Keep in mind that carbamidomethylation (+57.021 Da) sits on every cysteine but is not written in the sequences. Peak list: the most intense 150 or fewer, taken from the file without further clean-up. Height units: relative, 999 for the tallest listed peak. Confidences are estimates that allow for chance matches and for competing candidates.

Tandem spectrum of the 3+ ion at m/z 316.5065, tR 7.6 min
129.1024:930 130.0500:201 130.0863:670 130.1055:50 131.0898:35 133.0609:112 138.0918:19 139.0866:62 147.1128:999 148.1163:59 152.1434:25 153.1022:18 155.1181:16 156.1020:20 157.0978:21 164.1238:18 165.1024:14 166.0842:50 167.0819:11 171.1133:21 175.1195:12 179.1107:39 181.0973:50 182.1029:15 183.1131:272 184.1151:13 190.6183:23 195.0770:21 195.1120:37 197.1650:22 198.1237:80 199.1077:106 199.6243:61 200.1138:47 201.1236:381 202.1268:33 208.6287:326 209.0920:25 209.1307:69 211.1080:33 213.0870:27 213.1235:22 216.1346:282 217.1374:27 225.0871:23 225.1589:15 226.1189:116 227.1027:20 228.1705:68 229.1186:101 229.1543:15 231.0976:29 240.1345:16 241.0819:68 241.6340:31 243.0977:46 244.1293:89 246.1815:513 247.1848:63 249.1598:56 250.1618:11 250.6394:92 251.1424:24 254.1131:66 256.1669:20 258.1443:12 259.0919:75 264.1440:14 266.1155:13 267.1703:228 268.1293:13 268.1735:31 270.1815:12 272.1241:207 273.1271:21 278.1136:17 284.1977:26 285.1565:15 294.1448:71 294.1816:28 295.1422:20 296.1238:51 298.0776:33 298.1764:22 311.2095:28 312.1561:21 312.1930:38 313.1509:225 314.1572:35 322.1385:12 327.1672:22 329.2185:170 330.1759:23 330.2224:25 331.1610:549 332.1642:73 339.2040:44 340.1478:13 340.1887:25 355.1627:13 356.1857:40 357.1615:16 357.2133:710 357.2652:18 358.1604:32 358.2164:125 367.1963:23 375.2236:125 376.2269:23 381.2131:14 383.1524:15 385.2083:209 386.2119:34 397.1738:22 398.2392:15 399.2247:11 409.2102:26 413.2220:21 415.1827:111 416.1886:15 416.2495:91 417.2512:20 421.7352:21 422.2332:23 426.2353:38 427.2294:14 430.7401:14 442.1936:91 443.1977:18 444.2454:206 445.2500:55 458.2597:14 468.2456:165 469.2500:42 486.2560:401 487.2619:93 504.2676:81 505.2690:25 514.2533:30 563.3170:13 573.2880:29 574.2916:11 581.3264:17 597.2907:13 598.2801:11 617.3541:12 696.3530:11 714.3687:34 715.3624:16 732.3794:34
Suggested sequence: SKDLEEVK
Estimated probability: 99%
Modifications: none
Mass error: +0.6 ppm
Intensity explained: 64%
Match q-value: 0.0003
Protein match: Apolipoprotein A-I (APOA1, P02647)
Species: Homo sapiens
Neutral mass: 946.498 Da
Stretches of unproven order: none
Fragment assignments: 147.1128 [y_1]; 129.1024 [y_1-H2O]; 357.2133 [y_3-H2O]; 130.0863 [y_1-NH3]; 331.1610 [b_3]; 246.1815 [y_2]; 486.2560 [y_4-H2O]; 201.1236 [internal-DL-CO]; 216.1346 [b_2]; 313.1509 [b_3-H2O]; 444.2454 [b_4]; 358.2164 [y_3-H2O isotope]; 375.2236 [y_3]; 199.1077 [b_2-NH3]; 229.1186 [internal-DL]; 487.2619 [y_4-H2O isotope]; 416.2495 [a_4]; 244.1293 [internal-KD]; 504.2676 [y_4]; 198.1237 [b_2-H2O]; 259.0919 [internal-EE]; 332.1642 [b_3 isotope]; 228.1705 [y_2-H2O]; 241.0819 [internal-EE-H2O]; 247.1848 [y_2 isotope]; 148.1163 [y_1 isotope]; 445.2500 [b_4 isotope]; 166.0842 [b_3^2+]; 130.1055 [y_1-H2O isotope]; 179.1107 [y_3-H2O^2+]; 426.2353 [b_4-H2O]; 314.1572 [b_3-H2O isotope]; 131.0898 [y_1-NH3 isotope]; 732.3794 [y_6]; 714.3687 [y_6-H2O]; 202.1268 [internal-DL-CO isotope]; 358.1604 [internal-DLE]; 231.0976 [internal-EE-CO]; 573.2880 [b_5]; 217.1374 [b_2 isotope]; 505.2690 [y_4 isotope]; 376.2269 [y_3 isotope]; 421.7352 [y_7-H2O^2+]; 417.2512 [a_4 isotope]; 229.1543 [y_2-NH3]; 430.7401 [y_7^2+]; 340.1478 [internal-DLE-H2O]; 617.3541 [y_5]; 574.2916 [b_5 isotope]

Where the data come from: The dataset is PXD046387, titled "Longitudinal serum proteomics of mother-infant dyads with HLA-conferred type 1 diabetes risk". The biological source of the sample is Homo sapiens. Sample details: material: serum; clinical group: HLA-conferred type 1 diabetes risk; time: time of delivery. The proteins had been digested by trypsin. Data were collected with HCD fragmentation on Q Exactive HF.